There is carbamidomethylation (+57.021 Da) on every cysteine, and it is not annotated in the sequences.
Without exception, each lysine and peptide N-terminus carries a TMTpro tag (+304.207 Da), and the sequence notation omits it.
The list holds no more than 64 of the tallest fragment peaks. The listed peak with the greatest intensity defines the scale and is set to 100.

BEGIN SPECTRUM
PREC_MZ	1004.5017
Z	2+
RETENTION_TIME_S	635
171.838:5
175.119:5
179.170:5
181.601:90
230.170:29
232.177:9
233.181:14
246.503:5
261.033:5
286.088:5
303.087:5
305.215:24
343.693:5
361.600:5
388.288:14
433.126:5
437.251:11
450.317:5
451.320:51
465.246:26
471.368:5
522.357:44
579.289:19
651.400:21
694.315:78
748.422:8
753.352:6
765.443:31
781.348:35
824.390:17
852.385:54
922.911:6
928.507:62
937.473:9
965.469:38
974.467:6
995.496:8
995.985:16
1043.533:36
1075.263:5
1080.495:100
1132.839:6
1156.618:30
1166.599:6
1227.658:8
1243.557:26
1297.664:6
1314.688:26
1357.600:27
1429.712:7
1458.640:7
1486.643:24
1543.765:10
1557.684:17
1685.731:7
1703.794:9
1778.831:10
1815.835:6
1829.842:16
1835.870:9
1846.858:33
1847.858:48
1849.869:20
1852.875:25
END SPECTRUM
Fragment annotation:
451.32 → y1 +K
522.36 → y2 +A
651.40 → y3 +E
765.44 → y4 +N
928.51 → y5 +Y
1043.53 → y6 +D
1156.62 → y7 +L
1227.66 → y8 +A
1314.69 → y9 +S
1429.71 → y10 +D
1543.77 → y11 +N
465.25 → b1 +C
579.29 → b2 +N
694.32 → b3 +D
781.35 → b4 +S
852.39 → b5 +A
965.47 → b6 +L
1080.50 → b7 +D
1243.56 → b8 +Y
1357.60 → b9 +N
1486.64 → b10 +E
1557.68 → b11 +A
748.42 → y4-NH3
1297.66 → y9-NH3
437.25 → a1
753.35 → a4
824.39 → a5
937.47 → a6
995.50 → p-H2O^2
995.99 → p-NH3^2
305.22 → whole tag
Potential peptides:
1) CNDSALDYNEAK - 99%
Mods: only the fixed ones; Molecular formula: C72[13C]14H136N18[15N]4O30S; Mass error: +1.2 ppm

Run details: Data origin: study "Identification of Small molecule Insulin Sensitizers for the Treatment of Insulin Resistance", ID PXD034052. Sample: Mus musculus. Cleavage enzyme: trypsin. MS instrument: Orbitrap Eclipse | fragmentation: HCD.